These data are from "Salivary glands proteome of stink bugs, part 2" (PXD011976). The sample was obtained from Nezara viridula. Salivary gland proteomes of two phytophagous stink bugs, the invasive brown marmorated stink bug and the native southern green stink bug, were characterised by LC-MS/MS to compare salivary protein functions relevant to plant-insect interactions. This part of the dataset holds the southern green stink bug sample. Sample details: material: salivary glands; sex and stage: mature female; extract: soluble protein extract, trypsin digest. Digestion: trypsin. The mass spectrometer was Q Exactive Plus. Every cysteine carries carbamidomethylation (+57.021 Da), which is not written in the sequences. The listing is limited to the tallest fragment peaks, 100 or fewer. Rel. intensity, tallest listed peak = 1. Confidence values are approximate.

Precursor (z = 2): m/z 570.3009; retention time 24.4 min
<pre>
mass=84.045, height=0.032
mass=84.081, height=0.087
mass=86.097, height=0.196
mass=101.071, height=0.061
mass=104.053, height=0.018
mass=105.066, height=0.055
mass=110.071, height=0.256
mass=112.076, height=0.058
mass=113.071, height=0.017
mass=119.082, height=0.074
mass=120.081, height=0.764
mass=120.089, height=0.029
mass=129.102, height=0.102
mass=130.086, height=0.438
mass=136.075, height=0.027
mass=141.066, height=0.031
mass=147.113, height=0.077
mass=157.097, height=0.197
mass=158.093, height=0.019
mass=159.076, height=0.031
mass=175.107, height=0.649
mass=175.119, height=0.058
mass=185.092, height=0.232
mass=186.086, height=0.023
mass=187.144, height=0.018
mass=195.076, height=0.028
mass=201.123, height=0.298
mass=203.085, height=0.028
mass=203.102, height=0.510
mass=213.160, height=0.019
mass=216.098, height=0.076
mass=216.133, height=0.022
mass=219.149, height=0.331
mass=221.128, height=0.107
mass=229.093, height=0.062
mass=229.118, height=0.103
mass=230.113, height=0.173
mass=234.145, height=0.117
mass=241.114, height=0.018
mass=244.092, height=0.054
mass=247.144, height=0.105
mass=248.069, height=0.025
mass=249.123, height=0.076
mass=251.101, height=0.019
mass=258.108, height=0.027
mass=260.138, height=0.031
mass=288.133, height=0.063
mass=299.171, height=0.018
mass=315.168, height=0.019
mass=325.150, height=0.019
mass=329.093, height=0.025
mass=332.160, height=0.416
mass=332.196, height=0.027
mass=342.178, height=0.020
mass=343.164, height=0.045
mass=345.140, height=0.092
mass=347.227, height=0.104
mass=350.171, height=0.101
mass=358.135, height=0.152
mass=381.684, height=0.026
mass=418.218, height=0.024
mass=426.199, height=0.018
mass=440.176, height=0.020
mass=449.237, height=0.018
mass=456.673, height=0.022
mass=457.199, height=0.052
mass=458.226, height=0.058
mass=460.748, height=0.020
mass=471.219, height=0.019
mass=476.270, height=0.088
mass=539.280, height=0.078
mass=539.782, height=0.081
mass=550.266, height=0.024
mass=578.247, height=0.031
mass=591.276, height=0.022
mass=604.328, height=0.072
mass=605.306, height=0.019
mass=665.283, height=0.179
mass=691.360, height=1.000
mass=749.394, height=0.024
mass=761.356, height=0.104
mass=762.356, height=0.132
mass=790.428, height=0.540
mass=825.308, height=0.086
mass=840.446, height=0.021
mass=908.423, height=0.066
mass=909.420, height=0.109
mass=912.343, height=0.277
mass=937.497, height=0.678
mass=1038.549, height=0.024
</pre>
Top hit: TTFVSQELSK
Estimated confidence: high
Modified residues: none; Precursor mass error: +0.2 ppm; Backbone bonds with an ion: 9 of 9; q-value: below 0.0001; Neutral mass: 1138.587 Da
Peak identities: y6 691.360, immonium F 120.081, y8 937.497, a2 175.107, y7 790.428, b2 203.102, y1-NH3 130.086, b3-H2O 332.160, int(FV-CO) 219.149, int(LS) 201.123, b2-H2O 185.092, immonium L/I 86.097, int(QE-CO) 230.113, y2 234.145, int(TF-CO) 221.128, int(FV) 247.144, y3 347.227, y1-H2O 129.102, b3 350.171, int(SQE) 345.140, y4 476.270, immonium K-NH3 84.081, y1 147.113, int(TF) 249.123, int(SQ) 216.098, y5 604.328, immonium Q 101.071, int(SQEL) 458.226, immonium E-H2O 84.045, int(QE) 258.108, y9 1038.549, y2-H2O 216.133, int(VSQ) 315.168, b4 449.237